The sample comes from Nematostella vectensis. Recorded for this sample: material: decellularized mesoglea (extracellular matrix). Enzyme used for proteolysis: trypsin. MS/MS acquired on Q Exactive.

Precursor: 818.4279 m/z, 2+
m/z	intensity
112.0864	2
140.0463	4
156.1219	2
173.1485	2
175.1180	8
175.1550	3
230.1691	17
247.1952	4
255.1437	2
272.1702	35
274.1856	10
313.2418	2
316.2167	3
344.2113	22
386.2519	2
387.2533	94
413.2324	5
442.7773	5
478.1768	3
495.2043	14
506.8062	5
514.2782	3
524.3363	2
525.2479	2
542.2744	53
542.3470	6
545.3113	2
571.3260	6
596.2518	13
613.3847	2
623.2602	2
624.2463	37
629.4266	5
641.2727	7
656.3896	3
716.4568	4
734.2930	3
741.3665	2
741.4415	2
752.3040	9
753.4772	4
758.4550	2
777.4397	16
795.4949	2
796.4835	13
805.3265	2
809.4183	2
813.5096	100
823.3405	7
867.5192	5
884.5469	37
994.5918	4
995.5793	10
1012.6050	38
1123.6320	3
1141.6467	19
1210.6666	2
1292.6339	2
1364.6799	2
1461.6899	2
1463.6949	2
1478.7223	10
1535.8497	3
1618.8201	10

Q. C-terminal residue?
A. Arginine, i.e. R.

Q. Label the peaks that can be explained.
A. 112.09: imm R-NH3; 175.12: y_1; 230.17: intact tag; 255.14: y_2-NH3; 272.17: y_2; 316.22: a_1; 344.21: b_1; 442.78: y_6++; 478.18: b_2-NH3; 495.20: b_2; 506.81: y_7++; 524.34: internal-PSK[+229.1629]-H2O; 542.35: internal-PSK[+229.1629]; 571.33: y_8++; 596.25: a_3; 613.38: internal-APSK[+229.1629]; 624.25: b_3; 629.43: y_3; 716.46: y_4; 734.29: b_4-H2O; 752.30: b_4; 795.49: y_5-H2O; 796.48: y_5-NH3; 805.33: b_5-H2O; 809.42: parent-H2O++; 813.51: y_5; 823.34: b_5; 867.52: y_6-NH3; 884.55: y_6; 994.59: y_7-H2O; 995.58: y_7-NH3; 1012.61: y_7; 1123.63: y_8-H2O; 1141.65: y_8; 1292.63: y_9; 1364.68: b_8

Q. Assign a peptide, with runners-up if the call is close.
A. [+229.1629]-NC[+47.9847]EQAPSK[+229.1629]PR (90%)